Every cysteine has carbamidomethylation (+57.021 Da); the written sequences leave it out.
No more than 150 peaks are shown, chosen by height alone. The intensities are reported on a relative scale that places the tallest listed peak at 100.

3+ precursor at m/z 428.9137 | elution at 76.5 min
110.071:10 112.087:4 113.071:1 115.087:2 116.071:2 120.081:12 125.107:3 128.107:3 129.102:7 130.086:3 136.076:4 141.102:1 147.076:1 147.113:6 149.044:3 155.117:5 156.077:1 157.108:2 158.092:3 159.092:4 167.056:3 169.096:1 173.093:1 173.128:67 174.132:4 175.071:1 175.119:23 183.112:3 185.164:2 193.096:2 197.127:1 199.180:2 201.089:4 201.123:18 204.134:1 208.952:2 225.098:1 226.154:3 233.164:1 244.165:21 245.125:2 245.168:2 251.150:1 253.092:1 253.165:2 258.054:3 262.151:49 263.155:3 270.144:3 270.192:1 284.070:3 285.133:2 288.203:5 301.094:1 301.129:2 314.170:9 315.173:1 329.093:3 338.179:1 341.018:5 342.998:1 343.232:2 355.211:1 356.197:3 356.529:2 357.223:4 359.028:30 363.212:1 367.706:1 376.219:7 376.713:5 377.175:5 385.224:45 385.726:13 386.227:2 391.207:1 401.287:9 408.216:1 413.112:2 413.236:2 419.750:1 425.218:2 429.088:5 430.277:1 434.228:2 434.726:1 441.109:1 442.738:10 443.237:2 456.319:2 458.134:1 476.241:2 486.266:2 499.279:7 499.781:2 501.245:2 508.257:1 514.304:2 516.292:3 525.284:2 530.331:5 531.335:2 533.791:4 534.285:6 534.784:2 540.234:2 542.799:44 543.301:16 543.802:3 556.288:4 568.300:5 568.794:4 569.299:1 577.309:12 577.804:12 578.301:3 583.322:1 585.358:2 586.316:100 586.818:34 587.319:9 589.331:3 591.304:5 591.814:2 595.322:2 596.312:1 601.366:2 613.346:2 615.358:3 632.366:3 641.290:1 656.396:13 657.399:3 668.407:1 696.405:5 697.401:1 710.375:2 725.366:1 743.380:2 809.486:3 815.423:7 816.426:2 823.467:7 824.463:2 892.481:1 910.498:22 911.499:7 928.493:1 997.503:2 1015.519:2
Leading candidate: LSLRPELVDSR
Posterior probability: 0.99
Modified residues: none
From protein: Solute carrier family 25 member 44 (Slc25a44, Q8BGF9)
Observed mass: 1283.719 Da
Assignments: imm. R-NH3 at 112.087, y1-H2O at 157.108, y1-NH3 at 158.092, a2 at 173.128, a2 isotope at 174.132, y1 at 175.119, b2-H2O at 183.112, b2 at 201.123, y2-NH3 at 245.125, y2 at 262.151, y2 isotope at 263.155, int. LR at 270.192, int. SLR at 357.223, y3 at 377.175, y7^2+ at 408.216, y4 at 476.241, y8^2+ at 486.266, y9^2+ at 542.799, y9^2+ isotope at 543.301, y9^2+ 2nd isotope at 543.802, y10-H2O^2+ at 577.309, y10^2+ at 586.316, y10^2+ isotope at 586.818, y10^2+ 2nd isotope at 587.319, y5 at 589.331, a6 at 668.407, b6 at 696.405, b7 at 809.486, y7 at 815.423, y7 isotope at 816.426
Looks chimeric with: SIAELVPK, charge 2, m/z 428.76; its peaks: y1 at 147.113, y2 at 244.165, y3 at 343.232, y4 at 456.319, y5 at 585.358, y6 at 656.396

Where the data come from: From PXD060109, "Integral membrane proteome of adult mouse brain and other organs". organism=Mus musculus. Digestion: trypsin.